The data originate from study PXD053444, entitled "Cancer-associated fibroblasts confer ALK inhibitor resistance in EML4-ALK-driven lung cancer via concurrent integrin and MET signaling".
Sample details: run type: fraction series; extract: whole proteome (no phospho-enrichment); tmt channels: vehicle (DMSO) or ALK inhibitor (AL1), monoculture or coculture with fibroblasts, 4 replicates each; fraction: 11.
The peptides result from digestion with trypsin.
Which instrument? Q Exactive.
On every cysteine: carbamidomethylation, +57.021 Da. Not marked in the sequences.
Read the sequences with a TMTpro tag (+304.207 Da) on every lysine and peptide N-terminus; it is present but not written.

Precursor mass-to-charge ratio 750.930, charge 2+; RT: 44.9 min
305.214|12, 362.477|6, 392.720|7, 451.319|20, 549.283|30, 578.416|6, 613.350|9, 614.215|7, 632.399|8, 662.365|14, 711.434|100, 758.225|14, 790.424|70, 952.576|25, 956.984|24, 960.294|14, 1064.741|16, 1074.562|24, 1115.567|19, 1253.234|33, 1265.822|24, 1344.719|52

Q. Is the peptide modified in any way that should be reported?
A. No, none.

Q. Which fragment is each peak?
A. y1+ +K (451.319); y3+ +PY (711.434); y5+ +LQ (952.576); b2+ +ED (549.283); b3+ +L (662.365); b4+ +Q (790.424); whole tag (305.214)

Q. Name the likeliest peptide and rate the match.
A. EDLQPYK
How sure: 90%